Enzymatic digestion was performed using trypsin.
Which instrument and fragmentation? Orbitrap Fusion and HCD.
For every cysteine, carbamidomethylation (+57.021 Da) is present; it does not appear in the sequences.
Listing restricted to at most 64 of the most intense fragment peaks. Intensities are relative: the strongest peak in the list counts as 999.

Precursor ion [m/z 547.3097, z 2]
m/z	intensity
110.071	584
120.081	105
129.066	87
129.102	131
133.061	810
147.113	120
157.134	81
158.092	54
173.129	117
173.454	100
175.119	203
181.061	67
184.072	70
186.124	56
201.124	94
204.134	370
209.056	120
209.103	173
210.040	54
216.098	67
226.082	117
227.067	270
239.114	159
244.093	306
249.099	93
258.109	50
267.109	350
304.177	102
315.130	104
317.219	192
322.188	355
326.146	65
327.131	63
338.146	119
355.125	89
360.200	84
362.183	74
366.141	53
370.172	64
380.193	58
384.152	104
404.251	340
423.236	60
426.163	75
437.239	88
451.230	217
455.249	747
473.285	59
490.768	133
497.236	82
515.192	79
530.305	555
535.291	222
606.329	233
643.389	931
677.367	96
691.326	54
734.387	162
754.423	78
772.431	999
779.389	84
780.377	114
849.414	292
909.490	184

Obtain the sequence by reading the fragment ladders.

Taking the precursor at m/z 547.3097 with its charge of 2+, we get a neutral mass of 1092.605 Da.

y series, read from the C-terminus, beginning at water plus a proton (19.018):
y1 175.119: +156.101 = R
y3 360.200: +185.081 = maybe A + N, or G + Q; order not shown
y4 473.285: +113.085 = L/I
y5 530.305: +57.020 = G
y6 643.389: +113.084 = L/I
y7 772.431: +129.042 = E
y8 909.490: +137.059 = H
Delta (MH+ - last y): 184.12 = maybe A + L/I; order not shown

Take a proton (1.007) as the start and read the b series from the N-terminus:
b? 322.188: +321.181 = a gap of unknown composition
b? 451.230: +129.042 = E

What the steps support is <gap 184.12>HELGL<gap 185.081>R; they leave the rest open. Leu and Ile weigh the same, so both are written L.

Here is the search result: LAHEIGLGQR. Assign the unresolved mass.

Gap 184.12 -> LA (184.121)
Gap 185.081 -> GQ (185.080)
The whole peptide comes to 1092.604 Da, against 1092.605 measured.

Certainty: 0.99
Peak annotations:
175.119: y1
360.200: y3
473.285: y4
530.305: y5
643.389: y6
772.431: y7
909.490: y8
455.249: y8^2
490.768: y9^2
322.188: b3
451.230: b4
158.092: y1-NH3
754.423: y7-H2O
304.177: b3-H2O
157.134: a2
423.236: a4
209.103: internal AH
239.114: internal HE-CO
249.099: internal HE-H2O
267.109: internal HE
338.146: internal AHE
362.183: internal HEI-H2O
380.193: internal HEI
110.071: imm. H